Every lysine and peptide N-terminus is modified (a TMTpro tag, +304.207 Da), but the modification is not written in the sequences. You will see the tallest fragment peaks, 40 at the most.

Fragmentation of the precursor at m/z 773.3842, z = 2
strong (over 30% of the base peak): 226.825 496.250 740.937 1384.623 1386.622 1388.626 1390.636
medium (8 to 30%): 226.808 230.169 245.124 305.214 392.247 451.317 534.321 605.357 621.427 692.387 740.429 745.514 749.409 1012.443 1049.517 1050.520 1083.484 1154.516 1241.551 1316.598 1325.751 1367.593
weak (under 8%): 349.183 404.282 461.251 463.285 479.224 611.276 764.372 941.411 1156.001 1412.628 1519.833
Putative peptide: SAAASGWDFSSR
Est. probability: 99%
Runners-up: none
Mods: only the fixed ones
Formula: C61[13C]7H101N17[15N]2O22
Calculated monoisotopic mass: 1544.7544 Da
Bonds covered: 9 of 11
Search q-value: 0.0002
Observed mass: 1544.754 Da
Stretches of unproven order: S10-R12
Fragment ions: {"y2-NH3": 245.124, "tag ion": 305.214, "y3": 349.183, "b1": 392.247, "b2": 463.285, "y4-NH3": 479.224, "y4": 496.250, "b3": 534.321, "b4": 605.357, "y5": 611.276, "b5": 692.387, "b6": 749.409, "precursor-H2O²⁺": 764.372, "y8": 941.411, "y9": 1012.443, "b8": 1050.520, "y10": 1083.484, "y11": 1154.516}

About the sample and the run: Proteins were cut into peptides with trypsin. The peptides were measured on Orbitrap Fusion Lumos.